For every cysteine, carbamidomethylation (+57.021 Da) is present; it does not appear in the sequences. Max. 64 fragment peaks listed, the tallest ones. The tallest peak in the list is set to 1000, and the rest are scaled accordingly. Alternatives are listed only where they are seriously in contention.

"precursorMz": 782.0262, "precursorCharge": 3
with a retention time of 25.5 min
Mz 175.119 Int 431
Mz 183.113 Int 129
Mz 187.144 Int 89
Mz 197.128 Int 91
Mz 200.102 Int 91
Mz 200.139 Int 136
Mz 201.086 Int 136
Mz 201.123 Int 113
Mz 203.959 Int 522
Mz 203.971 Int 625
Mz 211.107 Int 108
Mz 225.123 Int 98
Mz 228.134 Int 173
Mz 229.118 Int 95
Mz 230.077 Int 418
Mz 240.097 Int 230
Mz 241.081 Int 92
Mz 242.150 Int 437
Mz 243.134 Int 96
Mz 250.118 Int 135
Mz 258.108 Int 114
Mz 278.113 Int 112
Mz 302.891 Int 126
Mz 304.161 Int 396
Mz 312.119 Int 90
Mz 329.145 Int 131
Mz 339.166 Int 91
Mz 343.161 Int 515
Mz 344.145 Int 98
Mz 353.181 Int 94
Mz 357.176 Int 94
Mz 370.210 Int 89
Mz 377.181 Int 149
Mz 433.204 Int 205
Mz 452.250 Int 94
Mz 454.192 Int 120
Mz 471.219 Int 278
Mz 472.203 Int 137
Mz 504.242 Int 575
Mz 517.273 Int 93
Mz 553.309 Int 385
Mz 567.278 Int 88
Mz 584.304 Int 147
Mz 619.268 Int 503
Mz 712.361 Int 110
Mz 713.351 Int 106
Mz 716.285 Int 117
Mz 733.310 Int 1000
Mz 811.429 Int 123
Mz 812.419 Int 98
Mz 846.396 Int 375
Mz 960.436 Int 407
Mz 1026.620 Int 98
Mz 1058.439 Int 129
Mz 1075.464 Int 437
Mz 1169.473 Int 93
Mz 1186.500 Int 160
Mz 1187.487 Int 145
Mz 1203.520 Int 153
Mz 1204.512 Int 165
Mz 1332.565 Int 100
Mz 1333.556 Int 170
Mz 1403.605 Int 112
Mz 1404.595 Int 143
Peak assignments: 175.119 y1; 304.161 y2; 433.204 y3; 504.242 y4; 619.268 y5; 733.310 y6; 846.396 y7; 960.436 y8; 1075.464 y9; 1204.512 y10; 1333.556 y11; 1404.595 y12; 230.077 b2; 343.161 b3; 471.219 b4; 584.304 b5; 712.361 b6; 811.429 b7; 716.285 y6-NH3; 1058.439 y9-NH3; 1186.500 y10-H2O; 1187.487 y10-NH3; 454.192 b4-NH3; 567.278 b5-NH3; 200.102 int. QA; 200.139 int. QV-CO; 201.086 int. AE; 201.123 int. DL-CO; 228.134 int. QV; 229.118 int. DL; 242.150 int. LQ; 329.145 int. QAE; 357.176 int. DLQ; 370.210 int. QLQ; 472.203 int. Q[Deamidated]DNL
Candidate peptides:
  NDLQLQVQAEQ[Deamidated]DNLNDAEER isolated at M+1 (prob. 0.70)
  NDLQLQVQ[Deamidated]AEQ[Deamidated]DNLNDAEER (prob. 0.10)
  NDLQLQ[Deamidated]VQAEQDNLNDAEER isolated at M+1 (prob. 0.10)
  other (prob. 0.10)
Organism: Mus musculus

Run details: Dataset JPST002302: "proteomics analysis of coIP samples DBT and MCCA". Organism of origin: Mus musculus. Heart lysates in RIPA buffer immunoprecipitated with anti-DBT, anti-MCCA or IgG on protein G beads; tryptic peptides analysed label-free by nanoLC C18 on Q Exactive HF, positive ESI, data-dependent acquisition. Conditions of this sample: treatment: IgG control pull-down. Proteins were subjected to digestion with trypsin. Fragmentation type: HCD.